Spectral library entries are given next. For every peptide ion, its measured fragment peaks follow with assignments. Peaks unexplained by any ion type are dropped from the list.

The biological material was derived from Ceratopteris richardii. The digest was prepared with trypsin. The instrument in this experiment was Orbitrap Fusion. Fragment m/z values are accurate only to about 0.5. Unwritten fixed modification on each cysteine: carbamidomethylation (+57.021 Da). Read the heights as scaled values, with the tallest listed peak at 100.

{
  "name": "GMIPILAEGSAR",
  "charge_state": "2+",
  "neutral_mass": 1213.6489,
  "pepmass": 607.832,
  "data": [[189.1,3,"b2"],[246.2,3,"y2"],[302.2,10,"b3"],[390.2,6,"y4"],[457.6,100,"y9(2+)"],[512.4,7,"b5"],[514.0,18,"y10(2+)"],[519.3,6,"y5"],[520.2,3,"y5 M+1"],[590.4,27,"y6"],[599.1,25,"prec-H2O(2+)"],[703.4,7,"y7"],[704.4,4,"y7 M+1"],[825.5,7,"b8"],[826.5,3,"b8 M+1"],[896.5,4,"y9-NH3"],[913.5,55,"y9"]]
}
Estimated confidence: 99%

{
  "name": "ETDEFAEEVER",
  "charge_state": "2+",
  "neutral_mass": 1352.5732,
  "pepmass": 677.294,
  "data": [[403.2,19,"y3"],[457.1,35,"b4-H2O"],[475.0,13,"b4"],[532.2,40,"y4"],[533.2,15,"y4 M+1"],[613.0,30,"y10(2+)"],[622.3,18,"b5"],[661.3,77,"y5"],[662.3,12,"y5 M+1"],[668.0,100,"prec-H2O(2+)"],[714.3,11,"y6-H2O"],[732.3,69,"y6"],[733.3,35,"y6 M+1"],[879.4,56,"y7"],[880.4,14,"y7 M+1"],[1032.4,19,"b9-H2O"]]
}
Estimated confidence: 99%